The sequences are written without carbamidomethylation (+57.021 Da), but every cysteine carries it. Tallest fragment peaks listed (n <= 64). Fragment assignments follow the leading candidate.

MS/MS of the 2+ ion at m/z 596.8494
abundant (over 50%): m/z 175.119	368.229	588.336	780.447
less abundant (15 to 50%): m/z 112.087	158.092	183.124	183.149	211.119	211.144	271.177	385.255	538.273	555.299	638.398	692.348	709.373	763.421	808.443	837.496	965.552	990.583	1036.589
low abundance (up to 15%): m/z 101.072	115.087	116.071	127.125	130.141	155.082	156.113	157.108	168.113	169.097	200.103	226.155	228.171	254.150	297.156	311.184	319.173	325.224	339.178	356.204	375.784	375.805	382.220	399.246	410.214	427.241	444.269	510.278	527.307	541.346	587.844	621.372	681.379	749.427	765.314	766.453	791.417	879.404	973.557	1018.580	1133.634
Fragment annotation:
* 780.447 = a8
* 175.119 = y1
* 588.336 = precursor-NH3²⁺
* 368.229 = y3-NH3
* 808.443 = b8
* 709.373 = b7
* 990.583 = a10
* 638.398 = y6
* 555.299 = b5
* 183.149 = int. PL-CO
* 1036.589 = y10
* 211.144 = int. PL
* 692.348 = b7-NH3
* 837.496 = y8
* 965.552 = y9
* 538.273 = b5-NH3
* 158.092 = y1-NH3
* 385.255 = y3
* 211.119 = b2-NH3
* 112.087 = imm. R-NH3
* 271.177 = y5²⁺
* 1018.580 = b10
* 527.307 = a5
* 427.241 = b4
* 157.108 = y1-H2O
* 791.417 = b8-NH3
* 339.178 = b3-NH3
* 200.103 = int. AQ
* 101.072 = imm. Q
* 681.379 = a7
* 254.150 = int. PGV
* 356.204 = b3
* 155.082 = int. PG
* 410.214 = b4-NH3
* 621.372 = y6-NH3
* 399.246 = a4
* 297.156 = int. AQP
* 766.453 = y7
* 749.427 = y7-NH3
* 541.346 = y5
* 587.844 = precursor-H2O²⁺
Best hit: RAQAQPGVPLR [almost certain]
Elemental formula: C51H89N19O14
Calculated mass: 1191.6836 Da
Protein's organism: Homo sapiens
Measured neutral mass: 1191.684 Da

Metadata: The sample is from Homo sapiens. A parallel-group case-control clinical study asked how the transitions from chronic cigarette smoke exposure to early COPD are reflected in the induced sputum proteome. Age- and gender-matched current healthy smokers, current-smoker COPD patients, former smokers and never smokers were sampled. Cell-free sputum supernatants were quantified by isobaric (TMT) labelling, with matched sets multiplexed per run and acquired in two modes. Sample conditions: material: induced sputum supernatant. The fragmentation method was HCD.